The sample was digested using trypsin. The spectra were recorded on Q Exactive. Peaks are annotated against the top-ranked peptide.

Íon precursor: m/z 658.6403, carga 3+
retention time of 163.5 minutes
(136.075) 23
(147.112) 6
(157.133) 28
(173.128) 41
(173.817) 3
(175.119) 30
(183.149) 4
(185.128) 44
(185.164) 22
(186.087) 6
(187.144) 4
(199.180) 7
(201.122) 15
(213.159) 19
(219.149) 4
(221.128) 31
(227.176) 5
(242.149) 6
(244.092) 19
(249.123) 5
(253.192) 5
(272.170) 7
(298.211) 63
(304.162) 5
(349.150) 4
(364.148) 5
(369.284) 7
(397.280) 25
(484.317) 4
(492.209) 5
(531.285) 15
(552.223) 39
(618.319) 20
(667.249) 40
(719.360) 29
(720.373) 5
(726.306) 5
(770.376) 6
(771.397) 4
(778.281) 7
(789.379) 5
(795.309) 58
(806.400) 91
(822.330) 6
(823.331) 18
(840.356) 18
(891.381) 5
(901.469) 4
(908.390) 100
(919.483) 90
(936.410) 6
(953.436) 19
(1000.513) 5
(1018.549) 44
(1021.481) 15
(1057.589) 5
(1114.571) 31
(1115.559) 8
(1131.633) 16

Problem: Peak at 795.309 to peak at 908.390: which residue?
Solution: The interval measures 113.081 and matches leucine or isoleucine (L/I), residue mass 113.084.

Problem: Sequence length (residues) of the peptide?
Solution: Its length is 16 residues.

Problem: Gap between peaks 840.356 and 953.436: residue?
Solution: Measured gap 113.080 versus residue mass 113.084: a match to leucine or isoleucine (L/I).

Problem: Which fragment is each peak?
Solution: 175.119 y1+; 304.162 y2+; 552.223 y4+; 667.249 y5+; 795.309 y6+; 908.390 y7+; 1021.481 y8+; 249.123 b2+; 364.148 b3+; 492.209 b4+; 726.306 b6+; 840.356 b7+; 953.436 b8+; 778.281 y6-NH3+; 891.381 y7-NH3+; 822.330 b7-H2O+; 823.331 b7-NH3+; 936.410 b8-NH3+; 221.128 a2+; 349.150 YAN internal; 136.075 Y immonium

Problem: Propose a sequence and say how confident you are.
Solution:
1) TFDQYANLILQDC[Methylthio]VER: confident, 99%

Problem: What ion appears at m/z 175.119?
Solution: The peak at m/z 175.119 is y1+: the last residue (R), charge 1+.

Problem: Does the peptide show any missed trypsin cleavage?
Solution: None were missed.

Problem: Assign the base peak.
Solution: m/z 908.390, ion y7+, the last 7 residues (LQDCVER), charge 1+.

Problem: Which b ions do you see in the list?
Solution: b2, b3, b4, b6, b7 and b8.